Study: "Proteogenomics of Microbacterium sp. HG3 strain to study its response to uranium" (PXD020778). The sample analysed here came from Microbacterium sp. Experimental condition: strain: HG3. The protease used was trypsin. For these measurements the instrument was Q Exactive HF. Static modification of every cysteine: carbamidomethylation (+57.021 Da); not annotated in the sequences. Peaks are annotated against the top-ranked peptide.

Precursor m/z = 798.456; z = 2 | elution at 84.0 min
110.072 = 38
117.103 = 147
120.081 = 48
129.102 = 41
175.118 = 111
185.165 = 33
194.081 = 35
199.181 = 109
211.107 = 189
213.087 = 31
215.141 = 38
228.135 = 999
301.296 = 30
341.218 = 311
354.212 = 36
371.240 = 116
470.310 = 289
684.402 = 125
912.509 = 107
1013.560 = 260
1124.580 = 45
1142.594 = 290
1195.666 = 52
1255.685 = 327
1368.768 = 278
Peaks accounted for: {"y1 +R": 175.118, "y3 +PV": 371.240, "y4 +V": 470.310, "y9": 1013.560, "y10 +E": 1142.594, "y11 +I": 1255.685, "y12 +I": 1368.768, "b2 +VQ": 228.135, "b3 +I": 341.218, "b6 +IET": 684.402, "b8 +ID": 912.509, "y3-NH3": 354.212, "y10-H2O": 1124.580, "b2-NH3": 211.107, "internal TI": 215.141}
Candidate: VQIIETIDVDVPVR
ID confidence: confident, 99%
Modifications: none; Monoisotopic mass: 1594.8930 Da; Explained intensity: 86%; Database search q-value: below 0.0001; Observed mass: 1594.897 Da; Order not fixed by the main ion series: V1-Q2, I7-D8, V9-D10, P12-V13